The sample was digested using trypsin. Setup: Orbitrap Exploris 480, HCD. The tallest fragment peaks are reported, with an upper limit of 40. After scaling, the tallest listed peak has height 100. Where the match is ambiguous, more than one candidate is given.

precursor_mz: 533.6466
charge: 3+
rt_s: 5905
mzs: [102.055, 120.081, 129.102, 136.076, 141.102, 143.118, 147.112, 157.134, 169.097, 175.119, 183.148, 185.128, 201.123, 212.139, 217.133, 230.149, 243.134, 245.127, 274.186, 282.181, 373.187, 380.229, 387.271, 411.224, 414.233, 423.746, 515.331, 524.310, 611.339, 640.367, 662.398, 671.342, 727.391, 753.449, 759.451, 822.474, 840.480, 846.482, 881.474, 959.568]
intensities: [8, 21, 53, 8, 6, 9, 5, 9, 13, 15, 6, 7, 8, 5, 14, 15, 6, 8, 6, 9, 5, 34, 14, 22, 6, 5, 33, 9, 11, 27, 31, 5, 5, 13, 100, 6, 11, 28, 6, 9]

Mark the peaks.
{"imm. E": 102.055, "imm. F": 120.081, "PA-CO internal": 141.102, "AL-CO internal": 157.134, "PA internal": 169.097, "y1": 175.119, "AL internal": 185.128, "LS internal": 201.123, "b2-H2O": 212.139, "PF-CO internal": 217.133, "b2": 230.149, "LE internal": 243.134, "PF internal": 245.127, "y2": 274.186, "PAL internal": 282.181, "PFQ internal": 373.187, "y6^2": 380.229, "y3": 387.271, "PALE internal": 411.224, "y7^2": 423.746, "y4": 515.331, "PALEL internal": 524.310, "PALELS internal": 611.339, "b6": 640.367, "y5": 662.398, "b7": 753.449, "y6": 759.451, "b8-H2O": 822.474, "b8": 840.480, "y7": 846.482, "y8": 959.568}

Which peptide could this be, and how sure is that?
* TKPALELSPFQLVR [0.99]